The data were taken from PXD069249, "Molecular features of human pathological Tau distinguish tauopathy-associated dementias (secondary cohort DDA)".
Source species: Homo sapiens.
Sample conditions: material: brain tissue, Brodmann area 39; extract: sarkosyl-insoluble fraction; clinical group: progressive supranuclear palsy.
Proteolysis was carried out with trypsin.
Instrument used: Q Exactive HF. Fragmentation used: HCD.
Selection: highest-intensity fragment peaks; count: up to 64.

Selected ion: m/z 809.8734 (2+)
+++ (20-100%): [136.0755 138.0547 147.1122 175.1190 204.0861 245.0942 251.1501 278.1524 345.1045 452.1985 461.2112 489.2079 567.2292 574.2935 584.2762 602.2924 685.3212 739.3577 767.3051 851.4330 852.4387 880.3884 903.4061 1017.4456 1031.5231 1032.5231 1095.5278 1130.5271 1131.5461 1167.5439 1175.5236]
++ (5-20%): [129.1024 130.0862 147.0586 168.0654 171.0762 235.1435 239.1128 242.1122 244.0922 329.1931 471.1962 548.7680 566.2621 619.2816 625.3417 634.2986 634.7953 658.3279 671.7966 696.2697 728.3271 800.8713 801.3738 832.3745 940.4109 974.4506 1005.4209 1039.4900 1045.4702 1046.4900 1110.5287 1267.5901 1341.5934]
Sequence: YSTHLHLAEDC[Propionamide]MK
Assignment confidence: very high, 99%
Alternatives: n/a
Theoretical neutral mass: 1617.7279 Da
Mass error: +2.7 ppm
Matched intensity: 55%
Protein match: Syntaxin-binding protein 1 (STXBP1, P61764)
Location: 344-356
Precursor neutral mass: 1617.732 Da
Peak annotations: 129.1024: y1-18, 130.0862: y1-17, 136.0755: imm(Y), 147.1122: y1, 239.1128: internal-TH, 251.1501: internal-HL, 278.1524: y2, 452.1985: y3, 461.2112: a4, 471.1962: b4-18, 489.2079: b4, 567.2292: y4, 574.2935: a5, 584.2762: b10^2, 602.2924: b5, 634.2986: y10^2, 634.7953: y10^2 isotope, 696.2697: y5, 728.3271: y12^2, 739.3577: b6, 767.3051: y6, 800.8713: precursor-18^2, 801.3738: precursor-18^2 isotope, 852.4387: b7, 880.3884: y7, 1017.4456: y8, 1130.5271: y9, 1167.5439: b10, 1267.5901: y10, 1341.5934: b11
Probably mixed in: YVTSAPM[Oxidation]PEPQAPGR [z=2] - 175.1190: y1, 329.1931: y3, 625.3417: y6, 851.4330: y8, 1095.5278: y10